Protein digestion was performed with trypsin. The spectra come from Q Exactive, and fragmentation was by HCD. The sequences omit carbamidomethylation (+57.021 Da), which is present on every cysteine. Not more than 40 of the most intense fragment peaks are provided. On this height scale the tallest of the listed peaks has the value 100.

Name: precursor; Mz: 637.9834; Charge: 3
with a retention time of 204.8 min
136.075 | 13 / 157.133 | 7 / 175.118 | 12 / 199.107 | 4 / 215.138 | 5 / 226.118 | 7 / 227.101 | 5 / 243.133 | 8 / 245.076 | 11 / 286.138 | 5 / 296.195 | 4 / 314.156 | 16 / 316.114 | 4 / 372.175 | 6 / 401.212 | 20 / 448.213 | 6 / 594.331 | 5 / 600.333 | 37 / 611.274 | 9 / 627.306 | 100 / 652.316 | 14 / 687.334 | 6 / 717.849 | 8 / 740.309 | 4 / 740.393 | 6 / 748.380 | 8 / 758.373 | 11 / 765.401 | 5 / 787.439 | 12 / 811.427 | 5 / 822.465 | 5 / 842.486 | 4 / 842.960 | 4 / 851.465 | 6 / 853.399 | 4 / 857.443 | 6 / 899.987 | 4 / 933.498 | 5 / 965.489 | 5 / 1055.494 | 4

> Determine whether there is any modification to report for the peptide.
No, none to report.

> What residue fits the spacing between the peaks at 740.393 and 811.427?
Subtraction gives 71.034, which matches the residue mass of alanine (A) (71.037).

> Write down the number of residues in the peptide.
Length: 17 residues.

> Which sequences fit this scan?
IEELMAAVDEAIPEPER (0.99)

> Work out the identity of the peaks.
175.118: y1; 199.107: internal PE-CO; 215.138: a2; 227.101: internal PE; 243.133: b2; 245.076: internal DE; 286.138: internal AVD; 314.156: y5^2; 316.114: internal DEA; 372.175: b3; 401.212: y3; 627.306: y5; 687.334: b6; 740.393: y6; 758.373: b7; 811.427: y7; 857.443: b8; 1055.494: y9

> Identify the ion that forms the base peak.
The peak at m/z 627.306 belongs to y5, i.e. the last 5 residues (PEPER), charge 1+.

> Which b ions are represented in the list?
b2, b3, b6, b7 and b8.